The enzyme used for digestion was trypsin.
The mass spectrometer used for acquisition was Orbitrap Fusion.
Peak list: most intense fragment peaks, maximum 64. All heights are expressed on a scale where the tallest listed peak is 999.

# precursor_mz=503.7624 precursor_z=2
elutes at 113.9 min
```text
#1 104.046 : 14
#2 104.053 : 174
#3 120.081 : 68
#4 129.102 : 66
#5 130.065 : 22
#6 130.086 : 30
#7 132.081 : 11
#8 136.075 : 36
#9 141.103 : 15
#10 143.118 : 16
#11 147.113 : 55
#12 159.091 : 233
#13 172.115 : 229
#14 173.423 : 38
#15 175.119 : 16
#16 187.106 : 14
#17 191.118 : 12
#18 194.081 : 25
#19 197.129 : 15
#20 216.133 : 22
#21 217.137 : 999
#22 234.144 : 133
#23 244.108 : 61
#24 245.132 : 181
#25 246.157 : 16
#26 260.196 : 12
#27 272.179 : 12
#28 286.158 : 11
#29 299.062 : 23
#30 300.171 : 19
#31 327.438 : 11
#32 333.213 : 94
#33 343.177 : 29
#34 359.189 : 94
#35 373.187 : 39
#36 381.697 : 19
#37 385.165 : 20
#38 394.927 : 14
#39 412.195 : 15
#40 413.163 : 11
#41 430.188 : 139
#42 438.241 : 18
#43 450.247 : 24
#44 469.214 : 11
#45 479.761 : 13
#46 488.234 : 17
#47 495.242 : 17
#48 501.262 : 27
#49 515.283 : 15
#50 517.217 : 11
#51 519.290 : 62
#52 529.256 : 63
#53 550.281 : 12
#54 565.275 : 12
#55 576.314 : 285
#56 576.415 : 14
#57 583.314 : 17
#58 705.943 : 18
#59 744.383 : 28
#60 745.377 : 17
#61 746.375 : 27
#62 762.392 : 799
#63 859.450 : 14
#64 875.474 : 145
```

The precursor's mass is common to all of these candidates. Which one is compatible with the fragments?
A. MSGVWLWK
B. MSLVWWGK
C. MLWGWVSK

C = MLWGWVSK. How many b and y ions match? 3 for A, 3 for B and 11 for C.

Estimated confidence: near certain, 99%
Peak labels: 104.05 M immonium, 129.10 y1-H2O, 130.09 y1-NH3, 147.11 y1, 159.09 W immonium, 187.11 VS internal, 216.13 y2-H2O, 217.14 a2, 234.14 y2, 244.11 WG internal, 245.13 b2, 300.17 LW internal, 333.21 y3, 343.18 GWV internal, 373.19 y6-NH3++, 381.70 y6++, 430.19 WGW internal, 438.24 y7++, 488.23 b4, 519.29 y4, 529.26 WGWV internal, 576.31 y5, 744.38 y6-H2O, 762.39 y6, 875.47 y7